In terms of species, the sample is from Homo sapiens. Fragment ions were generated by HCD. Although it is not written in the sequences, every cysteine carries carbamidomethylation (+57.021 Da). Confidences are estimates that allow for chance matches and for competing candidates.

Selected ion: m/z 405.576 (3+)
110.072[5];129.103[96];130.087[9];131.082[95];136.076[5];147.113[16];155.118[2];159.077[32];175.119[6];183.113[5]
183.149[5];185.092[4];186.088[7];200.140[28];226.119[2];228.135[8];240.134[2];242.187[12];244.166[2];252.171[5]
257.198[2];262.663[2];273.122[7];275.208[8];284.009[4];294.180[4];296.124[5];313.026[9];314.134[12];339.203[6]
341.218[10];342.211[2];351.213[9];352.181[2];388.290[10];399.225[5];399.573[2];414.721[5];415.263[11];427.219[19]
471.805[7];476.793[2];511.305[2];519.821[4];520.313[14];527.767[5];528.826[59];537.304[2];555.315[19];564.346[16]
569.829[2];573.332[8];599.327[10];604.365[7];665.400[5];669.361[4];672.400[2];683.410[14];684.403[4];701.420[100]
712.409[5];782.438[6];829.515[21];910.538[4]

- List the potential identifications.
  1) SANLKPSELKK (99%)

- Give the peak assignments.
  147.11	y1
275.21	y2
388.29	y3
604.37	y5
701.42	y6
351.21	y6^2+
829.52	y7
415.26	y7^2+
471.81	y8^2+
528.83	y9^2+
564.35	y10^2+
159.08	b2
273.12	b3
129.10	y1-18
130.09	y1-17
257.20	y2-18
683.41	y6-18
684.40	y6-17
342.21	y6-18^2+
519.82	y9-18^2+
520.31	y9-17^2+
131.08	a2
399.57	p-18^3+
185.09	int. PS
186.09	int. AN
200.14	int. NL-28
228.14	int. NL
242.19	int. LK
296.12	int. PSE-18
314.13	int. PSE
427.22	int. PSEL
555.32	int. PSELK

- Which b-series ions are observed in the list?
  b2 and b3.